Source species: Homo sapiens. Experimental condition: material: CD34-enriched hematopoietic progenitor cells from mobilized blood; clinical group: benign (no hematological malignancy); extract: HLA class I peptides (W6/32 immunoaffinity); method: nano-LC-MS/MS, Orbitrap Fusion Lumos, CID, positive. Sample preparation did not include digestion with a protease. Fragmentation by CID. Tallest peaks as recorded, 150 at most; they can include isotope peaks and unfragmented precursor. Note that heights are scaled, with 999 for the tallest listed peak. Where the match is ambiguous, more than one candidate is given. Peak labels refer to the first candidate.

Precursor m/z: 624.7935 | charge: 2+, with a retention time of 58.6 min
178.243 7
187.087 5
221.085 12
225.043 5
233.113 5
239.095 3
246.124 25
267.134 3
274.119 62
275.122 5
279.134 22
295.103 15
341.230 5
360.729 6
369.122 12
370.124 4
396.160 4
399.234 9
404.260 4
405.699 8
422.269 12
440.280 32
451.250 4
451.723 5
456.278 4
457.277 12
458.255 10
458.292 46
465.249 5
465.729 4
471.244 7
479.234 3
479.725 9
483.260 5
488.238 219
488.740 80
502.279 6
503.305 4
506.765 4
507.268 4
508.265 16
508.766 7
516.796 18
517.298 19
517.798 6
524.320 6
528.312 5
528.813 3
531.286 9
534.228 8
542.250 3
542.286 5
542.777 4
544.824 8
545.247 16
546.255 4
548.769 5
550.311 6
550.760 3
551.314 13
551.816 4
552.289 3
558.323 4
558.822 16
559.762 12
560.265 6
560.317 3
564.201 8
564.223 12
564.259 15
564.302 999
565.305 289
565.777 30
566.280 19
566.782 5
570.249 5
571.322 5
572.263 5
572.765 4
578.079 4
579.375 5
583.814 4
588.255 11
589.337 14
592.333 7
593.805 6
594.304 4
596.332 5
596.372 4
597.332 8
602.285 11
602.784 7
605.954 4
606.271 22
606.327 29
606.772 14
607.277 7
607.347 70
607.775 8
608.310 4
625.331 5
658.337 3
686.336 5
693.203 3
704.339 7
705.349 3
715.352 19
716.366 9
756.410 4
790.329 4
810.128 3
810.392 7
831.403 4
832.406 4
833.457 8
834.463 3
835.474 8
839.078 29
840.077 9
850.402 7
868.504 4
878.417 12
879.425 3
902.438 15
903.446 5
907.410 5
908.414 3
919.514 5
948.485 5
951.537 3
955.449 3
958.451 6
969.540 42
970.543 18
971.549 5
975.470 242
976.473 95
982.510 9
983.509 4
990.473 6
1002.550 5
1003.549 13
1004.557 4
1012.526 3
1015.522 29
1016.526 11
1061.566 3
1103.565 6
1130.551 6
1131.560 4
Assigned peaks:
545.247  y4
658.337  y5 +L
715.352  y6 +G
878.417  y7 +Y
975.470  y8 +P
488.238  y8(2+)
274.119  b2 +SW
704.339  b6
542.250  b9(2+) +HQN
958.451  y8-NH3
479.725  y8-NH3(2+)
686.336  b6-H2O
246.124  a2
275.122  b2 isotope
488.740  y8(2+) isotope
546.255  y4 isotope
705.349  b6 isotope
879.425  y7 isotope
976.473  y8 isotope
Peptide matches:
* SWPYGLHQNF | 90%
Modifications: none | Elemental formula: C60H77N15O15 | Calculated monoisotopic mass: 1247.5724 Da | Mass error: +0.1 ppm | Explained intensity: 25% | Bonds covered: 6 of 9 | From protein: Terminal uridylyltransferase 4 (TUT4, Q5TAX3) | Taxon: Homo sapiens | Stretches of unproven order: S1-W2, H7-N9